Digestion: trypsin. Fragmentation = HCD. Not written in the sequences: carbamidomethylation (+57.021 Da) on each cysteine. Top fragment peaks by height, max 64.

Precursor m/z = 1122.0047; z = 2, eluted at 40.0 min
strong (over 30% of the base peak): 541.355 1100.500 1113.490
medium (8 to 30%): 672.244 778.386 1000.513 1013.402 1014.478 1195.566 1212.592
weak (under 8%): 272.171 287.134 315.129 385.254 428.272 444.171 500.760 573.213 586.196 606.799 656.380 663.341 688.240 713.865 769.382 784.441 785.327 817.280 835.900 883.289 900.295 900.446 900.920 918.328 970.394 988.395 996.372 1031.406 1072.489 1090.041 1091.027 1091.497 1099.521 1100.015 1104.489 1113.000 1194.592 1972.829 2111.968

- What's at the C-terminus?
  R = arginine.

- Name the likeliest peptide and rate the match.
    (+43.01)-GDVEEDETIPDSEQDIRPR, 0.99

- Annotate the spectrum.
  - 272.171: y2 +PR
- 428.272: y3 +R
- 541.355: y4 +I
- 656.380: y5 +D
- 784.441: y6 +Q
- 1000.513: y8 +SE
- 1212.592: y10 +PD
- 606.799: y10++
- 663.341: y11++ +I
- 713.865: y12++ +T
- 778.386: y13++ +E
- 835.900: y14++ +D
- 1014.478: y17++ +VEE
- 315.129: b3 +(+43.01)-GDV
- 444.171: b4 +E
- 573.213: b5 +E
- 688.240: b6 +D
- 817.280: b7 +E
- 918.328: b8 +T
- 1031.406: b9 +I
- 1194.592: y10-H2O
- 1195.566: y10-NH3
- 769.382: y13-H2O++
- 1013.402: b9-H2O
- 287.134: a3
- 1113.000: p-H2O++
- 1113.490: p-NH3++
- 672.244: PDSEQD internal

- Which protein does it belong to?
  Transportin-1 (TNPO1, Q92973), residues 328 to 346.

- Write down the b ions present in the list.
  b3, b4, b5, b6, b7, b8 and b9.

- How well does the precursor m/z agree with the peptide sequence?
  The error is -1.7 ppm relative to the theoretical m/z of 1122.0066.

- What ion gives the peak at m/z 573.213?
  The annotation at m/z 573.213 is b5, which stands for the first 5 residues (GDVEE), charge 1+.